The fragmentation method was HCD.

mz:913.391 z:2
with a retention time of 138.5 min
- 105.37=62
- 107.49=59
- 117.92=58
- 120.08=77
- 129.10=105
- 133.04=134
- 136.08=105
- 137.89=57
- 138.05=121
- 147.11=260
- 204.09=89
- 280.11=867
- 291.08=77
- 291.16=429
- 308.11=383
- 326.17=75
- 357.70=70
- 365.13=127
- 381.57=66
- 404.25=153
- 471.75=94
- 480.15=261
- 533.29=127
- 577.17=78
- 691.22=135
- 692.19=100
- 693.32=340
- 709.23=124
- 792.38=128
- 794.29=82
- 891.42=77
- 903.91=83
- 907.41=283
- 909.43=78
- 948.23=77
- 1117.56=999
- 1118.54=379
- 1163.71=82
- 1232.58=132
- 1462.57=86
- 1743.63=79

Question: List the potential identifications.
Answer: C(+57.02)FGDNDPIDVC(+57.02)EIGSK [near certain]

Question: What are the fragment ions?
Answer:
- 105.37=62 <?>
- 107.49=59 <?>
- 117.92=58 <?>
- 120.08=77 <immonium F>
- 129.10=105 <y1-H2O+>
- 133.04=134 <a1+>
- 136.08=105 <?>
- 137.89=57 <?>
- 138.05=121 <?>
- 147.11=260 <y1+>
- 204.09=89 <?>
- 280.11=867 <a2+>
- 291.08=77 <?>
- 291.16=429 <y3+>
- 308.11=383 <b2+>
- 326.17=75 <internal DPI>
- 357.70=70 <?>
- 365.13=127 <b3+>
- 381.57=66 <?>
- 404.25=153 <y4+>
- 471.75=94 <?>
- 480.15=261 <b4+>
- 533.29=127 <y5+>
- 577.17=78 <b5-NH3+>
- 691.22=135 <b6-H2O+>
- 692.19=100 <b6-NH3+>
- 693.32=340 <y6+>
- 709.23=124 <b6+>
- 792.38=128 <y7+>
- 794.29=82 <?>
- 891.42=77 <?>
- 903.91=83 <?>
- 907.41=283 <y8+>
- 909.43=78 <?>
- 948.23=77 <?>
- 1117.56=999 <y10+>
- 1118.54=379 <?>
- 1163.71=82 <?>
- 1232.58=132 <y11+>
- 1462.57=86 <?>
- 1743.63=79 <?>

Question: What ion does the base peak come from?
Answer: m/z 1117.56 is due to y10+, that is, the last 10 residues (PIDVCEIGSK), charge 1+.

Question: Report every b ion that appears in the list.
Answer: b2, b3, b4 and b6.

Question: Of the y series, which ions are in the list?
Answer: y1, y3, y4, y5, y6, y7, y8, y10 and y11.